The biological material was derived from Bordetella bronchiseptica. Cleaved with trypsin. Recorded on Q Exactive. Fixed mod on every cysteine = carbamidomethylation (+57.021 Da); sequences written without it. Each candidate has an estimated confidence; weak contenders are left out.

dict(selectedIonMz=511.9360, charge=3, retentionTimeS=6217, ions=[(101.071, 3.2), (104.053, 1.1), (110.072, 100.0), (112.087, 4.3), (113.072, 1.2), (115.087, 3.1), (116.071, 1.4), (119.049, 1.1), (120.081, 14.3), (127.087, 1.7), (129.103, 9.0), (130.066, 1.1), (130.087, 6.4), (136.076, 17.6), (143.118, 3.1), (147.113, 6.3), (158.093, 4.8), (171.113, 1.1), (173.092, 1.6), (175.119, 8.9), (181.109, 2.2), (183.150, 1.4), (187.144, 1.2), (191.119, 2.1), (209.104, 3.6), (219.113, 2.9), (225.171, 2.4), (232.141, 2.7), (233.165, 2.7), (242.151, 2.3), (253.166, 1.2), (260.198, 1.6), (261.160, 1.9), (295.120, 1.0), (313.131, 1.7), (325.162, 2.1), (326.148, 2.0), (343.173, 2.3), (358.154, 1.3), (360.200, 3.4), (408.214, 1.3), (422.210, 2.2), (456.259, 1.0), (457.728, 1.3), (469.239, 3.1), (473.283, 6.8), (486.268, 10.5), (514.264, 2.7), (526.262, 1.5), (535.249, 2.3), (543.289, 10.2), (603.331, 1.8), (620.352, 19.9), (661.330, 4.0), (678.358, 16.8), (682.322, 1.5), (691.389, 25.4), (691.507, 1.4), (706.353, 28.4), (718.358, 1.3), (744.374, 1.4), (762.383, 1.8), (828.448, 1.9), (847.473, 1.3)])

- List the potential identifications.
  RLTDGYHAFLQGR
Probability: 99%
Next best: none in contention

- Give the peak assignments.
  175.119: y1+ | 232.141: y2+ | 360.200: y3+ | 473.283: y4+ | 620.352: y5+ | 691.389: y6+ | 828.448: y7+ | 486.268: b4+ | 543.289: b5+ | 706.353: b6+ | 422.210: b7++ | 457.728: b8++ | 158.093: y1-NH3+ | 343.173: y3-NH3+ | 456.259: y4-NH3+ | 603.331: y5-NH3+ | 253.166: b2-NH3+ | 127.087: b2-NH3++ | 469.239: b4-NH3+ | 526.262: b5-NH3+ | 678.358: a6+ | 181.109: HA-CO internal | 191.119: AF-CO internal | 209.104: HA internal | 219.113: AF internal | 233.165: FL-CO internal | 242.151: LQ internal | 261.160: FL internal | 358.154: GYH internal | 101.071: imm. Q | 110.072: imm. H | 112.087: imm. R-NH3 | 120.081: imm. F | 136.076: imm. Y

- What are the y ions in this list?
  y1, y2, y3, y4, y5, y6 and y7.

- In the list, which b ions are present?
  b4, b5, b6, b7 and b8.